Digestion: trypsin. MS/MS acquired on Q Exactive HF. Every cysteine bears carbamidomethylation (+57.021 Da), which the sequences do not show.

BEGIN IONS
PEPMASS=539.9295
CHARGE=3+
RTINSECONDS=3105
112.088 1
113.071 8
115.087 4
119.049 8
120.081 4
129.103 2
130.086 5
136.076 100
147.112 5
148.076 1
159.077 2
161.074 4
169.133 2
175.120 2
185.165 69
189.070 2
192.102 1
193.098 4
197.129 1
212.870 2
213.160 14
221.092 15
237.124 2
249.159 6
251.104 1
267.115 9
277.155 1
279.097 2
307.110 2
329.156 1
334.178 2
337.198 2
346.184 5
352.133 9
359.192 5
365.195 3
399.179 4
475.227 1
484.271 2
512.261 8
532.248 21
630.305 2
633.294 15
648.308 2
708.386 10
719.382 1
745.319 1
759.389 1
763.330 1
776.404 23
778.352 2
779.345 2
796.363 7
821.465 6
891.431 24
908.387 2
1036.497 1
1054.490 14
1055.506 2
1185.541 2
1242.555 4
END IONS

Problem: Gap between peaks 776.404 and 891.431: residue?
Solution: Here the gap is 115.027, a match for aspartate (D) with its residue mass of 115.027.

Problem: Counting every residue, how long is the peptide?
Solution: It has 14 residues.

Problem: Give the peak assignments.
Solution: 147.112 y1, 359.192 y3, 719.382 y6, 776.404 y7, 891.431 y8, 1054.490 y9, 1185.541 y10, 1242.555 y11, 213.160 b2, 129.103 y1-18, 130.086 y1-17, 185.165 a2, 161.074 internal-GM-28, 189.070 internal-GM, 193.098 internal-YG-28, 221.092 internal-YG, 249.159 internal-IY-28, 251.104 internal-YD-28, 277.155 internal-IY, 279.097 internal-YD, 334.178 internal-IYG, 352.133 internal-YGM, 112.088 immonium R-17, 120.081 immonium F, 136.076 immonium Y

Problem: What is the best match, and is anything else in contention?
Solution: {"VIYGMYDGGFRPDK": 0.99}
Looks chimeric with: LGGHFPVLYTGENGR [z=3] - 175.120 y1, 346.184 y3, 365.195 b4, 475.227 y4, 512.261 b5, 532.248 y5, 633.294 y6, 708.386 b7, 796.363 y7, 821.465 b8